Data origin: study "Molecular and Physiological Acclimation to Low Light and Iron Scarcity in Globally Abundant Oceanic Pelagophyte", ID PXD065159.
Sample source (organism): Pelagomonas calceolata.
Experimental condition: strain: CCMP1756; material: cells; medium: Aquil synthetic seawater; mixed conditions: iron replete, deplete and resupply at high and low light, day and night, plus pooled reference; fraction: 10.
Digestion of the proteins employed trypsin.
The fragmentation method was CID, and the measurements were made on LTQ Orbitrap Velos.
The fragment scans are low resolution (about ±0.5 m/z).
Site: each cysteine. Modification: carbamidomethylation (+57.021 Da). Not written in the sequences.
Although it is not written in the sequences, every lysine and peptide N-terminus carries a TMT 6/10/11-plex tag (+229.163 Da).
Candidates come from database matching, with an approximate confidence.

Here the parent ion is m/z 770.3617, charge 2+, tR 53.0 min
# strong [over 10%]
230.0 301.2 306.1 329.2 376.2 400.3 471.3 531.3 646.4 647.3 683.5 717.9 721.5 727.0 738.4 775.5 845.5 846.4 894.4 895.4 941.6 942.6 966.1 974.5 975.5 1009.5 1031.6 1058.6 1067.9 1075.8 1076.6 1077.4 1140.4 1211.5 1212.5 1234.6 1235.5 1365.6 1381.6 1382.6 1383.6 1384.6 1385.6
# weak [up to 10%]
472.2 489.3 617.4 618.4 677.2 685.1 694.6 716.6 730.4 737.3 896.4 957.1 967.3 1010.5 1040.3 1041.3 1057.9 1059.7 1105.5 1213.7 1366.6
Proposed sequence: VAMDEAQMEMR (near certain, 99%)
Modifications: only the fixed ones
Monoisotopic mass: 1538.7094 Da
Share of listed intensity explained: 45%
Organism: Pelagomonas calceolata
Order not shown by the fragments: none
Fragment annotation:
  301.2 a1
  306.1 y2
  329.2 b1
  400.3 b2
  531.3 b3
  646.4 b4
  647.3 b4 iso1
  677.2 y5-NH3
  775.5 b5
  846.4 b6
  894.4 y7
  895.4 y7 iso1
  974.5 b7
  975.5 b7 iso1
  1009.5 y8
  1010.5 y8 iso1
  1105.5 b8
  1140.4 y9
  1211.5 y10
  1212.5 y10 iso1
  1234.6 b9
  1235.5 b9 iso1
  1365.6 b10
  1366.6 b10 iso1